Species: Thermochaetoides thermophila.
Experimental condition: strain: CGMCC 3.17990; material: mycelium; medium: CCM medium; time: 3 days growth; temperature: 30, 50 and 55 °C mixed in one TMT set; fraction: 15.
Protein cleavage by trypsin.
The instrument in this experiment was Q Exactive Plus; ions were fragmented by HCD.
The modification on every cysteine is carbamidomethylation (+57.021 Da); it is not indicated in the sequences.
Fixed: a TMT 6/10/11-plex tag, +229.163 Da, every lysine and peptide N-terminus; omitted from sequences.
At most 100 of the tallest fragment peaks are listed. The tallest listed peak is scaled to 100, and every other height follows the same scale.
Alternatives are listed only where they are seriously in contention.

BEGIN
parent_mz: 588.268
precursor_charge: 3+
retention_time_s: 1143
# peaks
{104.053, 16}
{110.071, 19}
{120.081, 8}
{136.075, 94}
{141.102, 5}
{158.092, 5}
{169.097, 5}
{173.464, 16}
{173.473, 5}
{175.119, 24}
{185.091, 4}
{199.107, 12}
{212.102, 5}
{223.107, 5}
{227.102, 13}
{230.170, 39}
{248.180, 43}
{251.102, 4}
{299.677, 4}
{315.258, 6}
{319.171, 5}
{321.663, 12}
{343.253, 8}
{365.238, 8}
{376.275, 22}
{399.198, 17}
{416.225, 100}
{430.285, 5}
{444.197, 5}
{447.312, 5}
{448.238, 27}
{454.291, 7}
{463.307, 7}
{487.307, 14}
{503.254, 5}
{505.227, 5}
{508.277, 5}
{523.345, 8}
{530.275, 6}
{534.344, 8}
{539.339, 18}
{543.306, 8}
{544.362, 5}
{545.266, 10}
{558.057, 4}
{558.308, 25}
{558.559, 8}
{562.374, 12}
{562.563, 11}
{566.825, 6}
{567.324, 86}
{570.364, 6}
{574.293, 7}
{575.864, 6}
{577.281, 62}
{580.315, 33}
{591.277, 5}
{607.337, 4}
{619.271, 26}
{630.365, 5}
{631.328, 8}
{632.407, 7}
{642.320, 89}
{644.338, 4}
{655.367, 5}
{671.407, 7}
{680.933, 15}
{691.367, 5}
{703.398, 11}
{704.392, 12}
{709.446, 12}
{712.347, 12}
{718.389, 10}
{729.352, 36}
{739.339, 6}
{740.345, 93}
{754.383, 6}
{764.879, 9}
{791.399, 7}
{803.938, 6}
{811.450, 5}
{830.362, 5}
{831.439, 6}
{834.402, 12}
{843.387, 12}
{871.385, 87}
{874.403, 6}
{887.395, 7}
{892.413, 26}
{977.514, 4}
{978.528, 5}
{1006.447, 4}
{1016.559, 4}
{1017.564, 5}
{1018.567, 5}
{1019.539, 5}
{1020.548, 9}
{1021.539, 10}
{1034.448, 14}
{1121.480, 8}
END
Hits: {"W(diox)EYMYSPEPGSR": "very likely, 90%"}
Modified residues: dioxidation on W1
Elemental formula: C76[13C]4H112N17[15N]O25S
Theoretical neutral mass: 1761.7871 Da
Cleavages seen: 10 of 11
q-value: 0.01
From protein: coproporphyrinogen oxidase (CTHT_0005000, G0RY10)
Species: Chaetomium thermophilum
Measured neutral mass: 1761.782 Da
Order not fixed by the main ion series: G10-S11
Marked peaks: 104.05 = immonium M, 136.08 = immonium Y, 158.09 = y1-NH3, 175.12 = y1, 185.09 = internal SP, 199.11 = internal PE-CO, 223.11 = internal YS-CO, 227.10 = internal PE, 230.17 = whole tag, 251.10 = internal YS, 319.17 = y3, 321.66 = y6²⁺, 399.20 = y4-NH3, 416.23 = y4, 448.24 = b1, 545.27 = y5, 577.28 = b2, 642.32 = y6, 712.35 = a3, 729.35 = y7, 740.35 = b3, 843.39 = a4, 871.39 = b4, 874.40 = y8-H2O, 892.41 = y8, 1006.45 = a5, 1034.45 = b5, 1121.48 = b6